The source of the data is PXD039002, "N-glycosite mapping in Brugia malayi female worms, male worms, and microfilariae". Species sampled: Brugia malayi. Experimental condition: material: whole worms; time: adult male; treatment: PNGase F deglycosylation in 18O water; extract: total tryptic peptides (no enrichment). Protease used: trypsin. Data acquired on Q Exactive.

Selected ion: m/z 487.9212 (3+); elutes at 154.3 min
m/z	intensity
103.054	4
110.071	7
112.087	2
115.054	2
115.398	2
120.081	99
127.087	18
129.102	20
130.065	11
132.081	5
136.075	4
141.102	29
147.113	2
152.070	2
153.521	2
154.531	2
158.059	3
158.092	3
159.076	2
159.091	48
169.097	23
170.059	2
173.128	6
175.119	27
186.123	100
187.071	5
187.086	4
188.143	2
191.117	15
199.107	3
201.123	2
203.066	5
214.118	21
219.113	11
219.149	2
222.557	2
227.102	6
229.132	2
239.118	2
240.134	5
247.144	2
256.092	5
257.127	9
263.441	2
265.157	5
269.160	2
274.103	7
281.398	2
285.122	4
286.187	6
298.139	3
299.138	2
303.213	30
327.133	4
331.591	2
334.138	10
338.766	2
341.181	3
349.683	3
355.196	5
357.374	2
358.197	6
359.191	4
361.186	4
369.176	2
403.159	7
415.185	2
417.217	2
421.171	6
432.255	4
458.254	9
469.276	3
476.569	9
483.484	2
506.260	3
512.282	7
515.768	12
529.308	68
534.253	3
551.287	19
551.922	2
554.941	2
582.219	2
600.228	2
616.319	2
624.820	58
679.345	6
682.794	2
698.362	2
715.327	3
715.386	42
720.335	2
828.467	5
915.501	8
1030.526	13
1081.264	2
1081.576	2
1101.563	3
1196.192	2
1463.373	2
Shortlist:
* NVFADSIWPEKR - 99%
Modified residues: none
Precursor mass error: +0.4 ppm
Share of listed intensity explained: 73%
Bond coverage: 10 of 11
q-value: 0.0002
Measured neutral mass: 1460.742 Da
Order not fixed by the main ion series: N1-V2
Annotated peaks: imm(R-NH3) (112.087), imm(F) (120.081), y1-NH3 (158.092), internal AD-CO (159.076), imm(W) (159.091), internal SI-CO (173.128), y1 (175.119), a2 (186.123), internal AD (187.071), internal FA-CO (191.117), internal PE-CO (199.107), internal SI (201.123), internal DS (203.066), b2 (214.118), internal FA (219.113), internal VF-CO (219.149), internal PE (227.102), internal VF (247.144), internal ADS-H2O (256.092), y4++ (265.157), internal ADS (274.103), y2-NH3 (286.187), y2 (303.213), internal FAD (334.138), y5-NH3++ (349.683), internal PEK (355.196), y5++ (358.197), b3 (361.186), internal FADS (421.171), y3 (432.255), y7++ (458.254), y4-NH3 (512.282), y8++ (515.768), y4 (529.308), y9++ (551.287), y10++ (624.820), y5-NH3 (698.362), y5 (715.386), y6 (828.467), y7 (915.501), y8 (1030.526), y9 (1101.563)